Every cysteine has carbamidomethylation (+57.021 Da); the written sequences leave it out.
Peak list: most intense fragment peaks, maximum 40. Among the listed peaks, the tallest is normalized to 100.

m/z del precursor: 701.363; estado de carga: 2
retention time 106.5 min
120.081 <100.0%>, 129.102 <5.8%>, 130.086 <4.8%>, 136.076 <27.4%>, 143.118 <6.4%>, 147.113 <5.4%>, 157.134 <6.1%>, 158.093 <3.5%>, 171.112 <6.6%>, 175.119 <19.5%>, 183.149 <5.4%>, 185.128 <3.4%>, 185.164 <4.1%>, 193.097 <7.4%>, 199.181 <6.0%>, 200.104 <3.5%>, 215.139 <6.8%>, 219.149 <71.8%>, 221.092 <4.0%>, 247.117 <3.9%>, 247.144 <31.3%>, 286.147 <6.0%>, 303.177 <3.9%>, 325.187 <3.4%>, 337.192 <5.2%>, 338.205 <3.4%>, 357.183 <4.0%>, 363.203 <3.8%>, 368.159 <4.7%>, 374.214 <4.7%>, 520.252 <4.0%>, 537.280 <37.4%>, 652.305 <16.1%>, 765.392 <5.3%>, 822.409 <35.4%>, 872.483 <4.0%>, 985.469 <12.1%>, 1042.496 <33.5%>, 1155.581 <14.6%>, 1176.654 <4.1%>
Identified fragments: Imm-F = 120.081; Imm-Y = 136.076; IG-CO internal = 143.118; y1-NH3 = 158.093; IG internal = 171.112; y1 = 175.119; GY-CO internal = 193.097; AQ internal = 200.104; a2 = 219.149; GY internal = 221.092; b2 = 247.144; y2-NH3 = 286.147; y2 = 303.177; y3-NH3 = 357.183; y3 = 374.214; y4-NH3 = 520.252; y4 = 537.280; y5 = 652.305; y6 = 765.392; y7 = 822.409; y8 = 985.469; y9 = 1042.496; y10 = 1155.581
Possible sequences:
1. FVIGYGIDYAQR, high
Molecular formula: C66H96N16O18; Monoisotopic mass: 1400.7089 Da; Intensity explained: 85%; Bonds covered: 10 of 11; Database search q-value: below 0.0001; Source protein: Hypoxanthine phosphoribosyltransferase (hpt, B4EU98); Organism: Proteus mirabilis; Residues the ladder does not order: F1-V2

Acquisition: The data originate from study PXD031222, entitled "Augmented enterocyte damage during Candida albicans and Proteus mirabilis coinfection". Species in the dataset: Candida albicans and Proteus mirabilis HI4320. Proteins were cut into peptides with trypsin. The instrument in this experiment was Q Exactive HF.